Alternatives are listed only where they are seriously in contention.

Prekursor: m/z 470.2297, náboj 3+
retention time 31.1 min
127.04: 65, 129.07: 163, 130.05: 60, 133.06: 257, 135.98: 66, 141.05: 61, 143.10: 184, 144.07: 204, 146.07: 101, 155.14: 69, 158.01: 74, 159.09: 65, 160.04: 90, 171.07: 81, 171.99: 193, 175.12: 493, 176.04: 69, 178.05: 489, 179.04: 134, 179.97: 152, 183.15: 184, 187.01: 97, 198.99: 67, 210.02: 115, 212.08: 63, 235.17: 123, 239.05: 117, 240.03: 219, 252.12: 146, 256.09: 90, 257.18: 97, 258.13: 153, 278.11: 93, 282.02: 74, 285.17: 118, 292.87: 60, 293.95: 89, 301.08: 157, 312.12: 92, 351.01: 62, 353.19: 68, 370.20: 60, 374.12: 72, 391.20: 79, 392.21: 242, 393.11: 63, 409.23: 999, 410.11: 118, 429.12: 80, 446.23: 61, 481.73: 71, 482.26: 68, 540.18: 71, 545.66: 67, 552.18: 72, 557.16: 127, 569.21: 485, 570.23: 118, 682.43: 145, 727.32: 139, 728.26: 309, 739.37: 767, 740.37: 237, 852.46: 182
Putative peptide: [Carbamidomethyl]-GGEQQLGLC[Carbamidomethyl]PHR
Probability correct: 75%
Other candidates: another sequence or form [25%]
Measured neutral mass: 1407.667 Da
Matched peaks: 409.23 [y(3)]; 739.37 [y(6)]; 175.12 [y(1)]; 569.21 [y(4)]; 392.21 [y(3)-NH3]; 740.37 [y(6)+i]; 144.07 [a(2)]; 171.99 [b(2)]; 852.46 [y(7)]; 301.08 [b(3)]; 682.43 [y(5)]; 727.32 [b(7)]; 557.16 [b(5)]; 285.17 [y(4)^2 or y(7)^3]; 410.11 [y(3)+i]; 570.23 [y(4)+i]; 312.12 [y(2)]; 429.12 [b(4)]; 391.20 [y(3)-H2O]; 158.01 [y(1)-NH3]; 552.18 [y(4)-NH3]; 393.11 [y(3)-NH3+i]

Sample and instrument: The protease here was trypsin. Fragmentation was done with HCD. Expect fragment mass errors of up to 0.5 m/z.